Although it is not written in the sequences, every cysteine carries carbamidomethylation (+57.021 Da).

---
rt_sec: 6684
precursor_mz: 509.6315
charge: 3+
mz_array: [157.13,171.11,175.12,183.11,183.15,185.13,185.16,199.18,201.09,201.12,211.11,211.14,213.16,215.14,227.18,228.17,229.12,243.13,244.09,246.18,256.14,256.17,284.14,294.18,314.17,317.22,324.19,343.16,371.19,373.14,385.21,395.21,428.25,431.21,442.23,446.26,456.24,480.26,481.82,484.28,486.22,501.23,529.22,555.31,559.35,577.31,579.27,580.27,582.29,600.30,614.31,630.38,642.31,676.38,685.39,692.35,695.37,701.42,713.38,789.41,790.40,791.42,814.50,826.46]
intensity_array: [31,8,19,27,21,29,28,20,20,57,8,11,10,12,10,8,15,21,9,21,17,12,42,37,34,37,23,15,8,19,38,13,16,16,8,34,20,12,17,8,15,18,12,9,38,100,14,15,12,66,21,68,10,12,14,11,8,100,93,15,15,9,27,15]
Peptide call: VKGDAEILAAIEAVK (confident)
Modifications: none
Molecular formula: C68H119N17O22
Monoisotopic mass: 1525.8716 Da
Precursor error: +0.7 ppm
Neutral mass: 1525.873 Da
Ions assigned:
b(2)-NH3: 211.14
b(2): 228.17
internal GDA: 244.09
y(2): 246.18
internal LAA: 256.17
internal AEI: 314.17
y(3): 317.22
internal GDAE: 373.14
internal AAIE: 385.21
y(4)-H2O: 428.25
y(4): 446.26
y(5): 559.35
b(6)-H2O: 582.29
b(6): 600.30
y(6): 630.38
a(7): 685.39
b(7)-H2O: 695.37
y(7): 701.42
b(7): 713.38
y(8): 814.50
b(8): 826.46

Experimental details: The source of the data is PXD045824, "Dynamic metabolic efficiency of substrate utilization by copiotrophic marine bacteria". Organisms in this study: Alteromonas macleodii and Ruegeria pomeroyi DSS-3. The sample: strain: DSS-3; material: cells; medium: glucose + acetate. Proteolysis was carried out with trypsin. Spectra from Orbitrap Fusion.